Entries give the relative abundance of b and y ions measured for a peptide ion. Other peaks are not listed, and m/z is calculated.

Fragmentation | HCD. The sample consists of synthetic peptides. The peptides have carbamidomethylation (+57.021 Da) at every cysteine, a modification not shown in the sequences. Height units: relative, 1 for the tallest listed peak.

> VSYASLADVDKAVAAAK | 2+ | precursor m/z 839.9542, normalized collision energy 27
1058.5841|1.000 y11; 746.9039|0.650 y15^2+
987.5469|0.600 y10; 1258.7002|0.540 y13
790.4199|0.430 y16^2+; 629.8537|0.360 y13^2+
665.3723|0.360 y14^2+; 1171.6681|0.330 y12
360.2242|0.270 y4; 872.5200|0.240 y9
218.1499|0.220 y2; 350.1711|0.210 b3
421.2082|0.210 b4; 773.4516|0.200 y8
1329.7373|0.180 y14; 289.1870|0.170 y3
147.1128|0.160 y1; 658.4246|0.150 y7
1319.6842|0.130 b13; 621.3243|0.120 b6
807.3883|0.120 b8; 586.3377|0.110 y12^2+
530.3297|0.100 y6; 459.2926|0.090 y5
508.2402|0.090 b5; 1220.6157|0.090 b12
1461.7584|0.090 b15; 575.2930|0.080 b11^2+
1390.7213|0.080 b14; 187.1077|0.070 b2
692.3614|0.070 b7; 1532.7955|0.060 b16
610.8115|0.050 b12^2+; 695.8643|0.050 b14^2+
906.4567|0.050 b9; 529.7957|0.040 y11^2+
731.3828|0.040 b15^2+; 1492.8005|0.040 y15
660.3457|0.030 b13^2+; 1021.4836|0.030 b10
494.2771|0.020 y10^2+; 766.9014|0.020 b16^2+
1149.5786|0.010 b11

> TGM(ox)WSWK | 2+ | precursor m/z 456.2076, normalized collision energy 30
606.3035|1.000 y4; 810.3604|0.780 y6
420.2242|0.580 y3; 753.3389|0.500 y5
159.0764|0.490 b2; 333.1921|0.480 y2
147.1128|0.440 y1; 306.1118|0.230 b3
377.1731|0.140 y5^2+; 405.6838|0.080 y6^2+
579.2231|0.040 b5; 492.1911|0.030 b4

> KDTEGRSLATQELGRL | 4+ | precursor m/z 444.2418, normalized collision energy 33
345.2245|1.000 y3; 458.3085|0.610 y4
479.7513|0.390 b9^2+; 587.3511|0.390 y5
444.2327|0.360 b8^2+; 530.2751|0.200 b10^2+
132.1019|0.170 y1; 244.1292|0.080 b2
594.3044|0.080 b11^2+; 229.6579|0.070 y4^2+
387.6907|0.070 b7^2+; 715.3915|0.050 y13^2+
658.8257|0.040 b12^2+; 288.2030|0.030 y2
173.0921|0.020 b3^2+; 887.4581|0.020 b8
958.4952|0.020 b9; 1059.5430|0.020 b10
344.1747|0.010 b6^2+; 549.2883|0.010 y15^3+

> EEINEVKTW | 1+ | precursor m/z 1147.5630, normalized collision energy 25
943.4731|1.000 b8; 714.3304|0.560 b6
434.2398|0.520 y3; 615.2620|0.470 b5
533.3082|0.230 y4; 842.4254|0.150 b7
776.3937|0.120 y6; 889.4778|0.100 y7
306.1448|0.070 y2; 486.2195|0.070 b4
662.3508|0.050 y5; 259.0925|0.030 b2
372.1765|0.030 b3; 1018.5204|0.030 y8

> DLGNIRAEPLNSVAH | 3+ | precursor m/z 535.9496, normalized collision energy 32
689.3653|1.000 y13^2+; 156.0768|0.670 y1
227.1139|0.420 y2; 229.1183|0.260 b2
527.2573|0.220 y5; 369.2007|0.150 y7^2+
690.3675|0.150 b13^2+; 737.3940|0.140 y7
869.4476|0.130 b8; 413.2143|0.090 y4
660.8546|0.090 y12^2+; 326.1823|0.060 y3
603.8331|0.060 y11^2+; 547.2911|0.050 y10^2+
640.3413|0.050 y6; 286.1397|0.040 b3
483.7538|0.040 b9^2+; 400.1827|0.020 b4
435.2274|0.020 b8^2+; 513.2667|0.010 b5
669.3679|0.010 b6; 740.4050|0.010 b7
966.5003|0.010 b9; 1079.5844|0.010 b10

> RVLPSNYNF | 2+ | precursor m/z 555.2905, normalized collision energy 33
667.3886|1.000 b6; 369.2609|0.770 b3
166.0863|0.350 y1; 830.4519|0.280 b7
944.4948|0.240 b8; 553.3456|0.150 b5
280.1292|0.130 y2; 256.1768|0.070 b2
415.7296|0.050 b7^2+; 741.3203|0.040 y6
466.3136|0.020 b4

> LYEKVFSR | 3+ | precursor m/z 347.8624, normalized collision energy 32
508.2878|1.000 y4; 175.1190|0.840 y1
409.2194|0.790 y3; 636.3828|0.670 y5
765.4254|0.290 y6; 262.1510|0.210 y2
318.6950|0.100 y5^2+

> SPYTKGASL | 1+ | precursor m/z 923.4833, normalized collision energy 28
705.3566|1.000 b7; 449.2031|0.640 b4
577.2980|0.640 b5; 576.3351|0.580 y6
475.2875|0.560 y5; 792.3887|0.510 b8
634.3195|0.430 b6; 348.1554|0.220 b3
739.3985|0.160 y7; 836.4512|0.130 y8
185.0921|0.100 b2

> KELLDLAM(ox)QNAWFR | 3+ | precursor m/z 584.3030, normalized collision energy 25
783.4611|1.000 b7; 579.3038|0.940 y4
508.2667|0.830 y3; 693.3467|0.760 y5
712.4240|0.670 b6; 821.4053|0.660 y6
484.7240|0.630 y7^2+; 465.7519|0.440 b8^2+
322.1874|0.420 y2; 599.3399|0.420 b5
622.3212|0.410 b11^2+; 586.8026|0.300 b10^2+
392.2342|0.280 b7^2+; 484.3130|0.240 b4
520.2426|0.230 y8^2+; 930.4965|0.220 b8
968.4407|0.220 y7; 175.1190|0.190 y1
371.2289|0.130 b3; 529.7812|0.120 b9^2+
411.2063|0.100 y6^2+; 576.7845|0.100 y9^2+
356.7156|0.090 b6^2+; 347.1770|0.050 y5^2+
634.2980|0.050 y10^2+; 715.3608|0.050 b12^2+
258.1448|0.040 b2; 690.8401|0.040 y11^2+
1058.5551|0.040 b9; 1039.4778|0.030 y8
254.6370|0.020 y3^2+; 290.1555|0.020 y4^2+
747.3821|0.020 y12^2+; 788.8951|0.020 b13^2+
1172.5980|0.020 b10; 1243.6351|0.020 b11
811.9034|0.010 y13^2+